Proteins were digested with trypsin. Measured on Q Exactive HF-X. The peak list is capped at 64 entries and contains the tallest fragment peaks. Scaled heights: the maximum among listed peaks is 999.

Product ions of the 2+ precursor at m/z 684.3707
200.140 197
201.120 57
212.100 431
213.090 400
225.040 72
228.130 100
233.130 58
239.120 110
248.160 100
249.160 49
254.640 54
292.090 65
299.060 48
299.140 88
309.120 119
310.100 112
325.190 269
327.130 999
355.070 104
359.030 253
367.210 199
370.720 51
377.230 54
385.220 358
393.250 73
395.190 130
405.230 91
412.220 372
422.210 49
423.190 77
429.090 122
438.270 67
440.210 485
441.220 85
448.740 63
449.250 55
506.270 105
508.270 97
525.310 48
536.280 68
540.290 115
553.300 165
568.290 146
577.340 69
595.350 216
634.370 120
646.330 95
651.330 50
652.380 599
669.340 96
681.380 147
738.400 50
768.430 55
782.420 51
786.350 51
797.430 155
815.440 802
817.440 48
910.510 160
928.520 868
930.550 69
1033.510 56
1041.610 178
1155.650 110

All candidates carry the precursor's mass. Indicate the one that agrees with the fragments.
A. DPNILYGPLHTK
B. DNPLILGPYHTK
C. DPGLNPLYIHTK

A
Looking at matched b and y ions, we get 12 for A, 8 for B and 4 for C.

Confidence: near certain, 99%
Interpreted peaks: y2+ +TK (248.16); y3+ +H (385.22); y5+ +PL (595.35); y6+ +G (652.38); y7+ +Y (815.44); y8+ +L (928.52); y9+ +I (1041.61); y10+ +N (1155.65); b2+ +DP (213.09); b3+ +N (327.13); b4+ +I (440.21); b5+ +L (553.30); y3-H2O+ (367.21); y5-H2O+ (577.34); y6-H2O+ (634.37); y7-H2O+ (797.43); y8-H2O+ (910.51); b3-H2O+ (309.12); b3-NH3+ (310.10); b4-H2O+ (422.21); b4-NH3+ (423.19); b5-NH3+ (536.28); a3+ (299.14); a4+ (412.22); int PNIL (438.27); int PLHT (449.25)